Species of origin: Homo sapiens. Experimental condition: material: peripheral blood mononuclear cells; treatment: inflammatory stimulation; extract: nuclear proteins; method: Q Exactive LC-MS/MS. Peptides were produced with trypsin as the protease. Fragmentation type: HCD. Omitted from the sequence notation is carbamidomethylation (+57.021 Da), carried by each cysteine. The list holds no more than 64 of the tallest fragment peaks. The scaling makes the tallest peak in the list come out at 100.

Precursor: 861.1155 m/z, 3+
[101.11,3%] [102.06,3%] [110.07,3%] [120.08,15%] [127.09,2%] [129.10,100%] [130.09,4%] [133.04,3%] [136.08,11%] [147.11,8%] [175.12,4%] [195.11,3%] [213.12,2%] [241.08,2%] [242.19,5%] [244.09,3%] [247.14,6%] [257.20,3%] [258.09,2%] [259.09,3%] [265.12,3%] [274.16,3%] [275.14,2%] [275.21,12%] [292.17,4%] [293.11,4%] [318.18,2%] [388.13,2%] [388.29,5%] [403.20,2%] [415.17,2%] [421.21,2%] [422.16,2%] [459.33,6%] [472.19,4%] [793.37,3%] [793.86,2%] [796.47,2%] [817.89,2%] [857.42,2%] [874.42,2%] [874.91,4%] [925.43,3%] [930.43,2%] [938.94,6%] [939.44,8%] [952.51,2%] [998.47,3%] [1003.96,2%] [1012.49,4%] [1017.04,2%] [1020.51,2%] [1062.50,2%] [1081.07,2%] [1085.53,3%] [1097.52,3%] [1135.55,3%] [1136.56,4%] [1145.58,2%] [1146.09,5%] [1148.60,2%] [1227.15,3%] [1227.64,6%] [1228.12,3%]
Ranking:
#1 KYEEELSLRPCVENEFVALKK (confidence 0.99)
Mods: only the fixed ones; Chemical formula: C115H185N29O36S; Monoisotopic mass: 2580.3258 Da; Explained intensity: 70%; Precursor neutral mass: 2580.325 Da; Order not fixed by the main ion series: K1-Y2, E4-R9, P10-N14
Matched peaks: 101.11 (a1) | 102.06 (E immonium) | 120.08 (F immonium) | 129.10 (y1-H2O) | 130.09 (y1-NH3) | 133.04 (C(cam) immonium) | 136.08 (Y immonium) | 147.11 (y1) | 257.20 (y2-H2O) | 274.16 (b2-H2O) | 275.14 (b2-NH3) | 275.21 (y2) | 292.17 (b2) | 318.18 (int(FVA)) | 388.13 (int(EEE)) | 388.29 (y3) | 403.20 (b3-H2O) | 421.21 (b3) | 422.16 (int(YEE)) | 459.33 (y4) | 874.42 (b14²⁺) | 930.43 (b15-NH3²⁺) | 938.94 (b15²⁺) | 939.44 (b15²⁺ 13C) | 1003.96 (b16-NH3²⁺) | 1012.49 (b16²⁺) | 1081.07 (y18²⁺) | 1097.52 (b18²⁺) | 1145.58 (y19²⁺) | 1148.60 (b9) | 1227.64 (b10-H2O)